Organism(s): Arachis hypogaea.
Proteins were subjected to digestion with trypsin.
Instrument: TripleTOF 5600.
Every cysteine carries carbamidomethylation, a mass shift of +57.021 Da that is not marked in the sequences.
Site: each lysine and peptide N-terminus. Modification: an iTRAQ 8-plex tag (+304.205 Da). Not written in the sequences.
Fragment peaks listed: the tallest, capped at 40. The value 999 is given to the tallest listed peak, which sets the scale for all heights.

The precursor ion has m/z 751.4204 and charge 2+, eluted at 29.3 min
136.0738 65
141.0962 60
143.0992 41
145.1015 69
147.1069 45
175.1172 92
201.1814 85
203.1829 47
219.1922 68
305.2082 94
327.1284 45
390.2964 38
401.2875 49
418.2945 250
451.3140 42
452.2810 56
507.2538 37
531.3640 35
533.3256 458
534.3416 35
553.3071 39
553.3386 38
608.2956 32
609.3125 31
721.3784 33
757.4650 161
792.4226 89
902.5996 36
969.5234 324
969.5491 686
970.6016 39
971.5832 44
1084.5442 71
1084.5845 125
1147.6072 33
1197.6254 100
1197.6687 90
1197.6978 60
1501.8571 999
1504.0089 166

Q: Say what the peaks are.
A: 175.1172 [y_1], 401.2875 [y_3], 757.4650 [y_6], 969.5491 [y_8], 1084.5442 [y_9], 418.2945 [b_1], 533.3256 [b_2], 1197.6254 [b_8-NH3], 390.2964 [a_1], 1501.8571 [prec], 327.1284 [int(PDN)]

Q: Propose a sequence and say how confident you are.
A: {"IDPDNIEILR": "very high, 99%"}

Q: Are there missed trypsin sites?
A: It has none.

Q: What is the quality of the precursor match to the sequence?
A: The computed m/z is 751.4300; the error is therefore -12.8 ppm.

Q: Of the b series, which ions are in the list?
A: b1 and b2.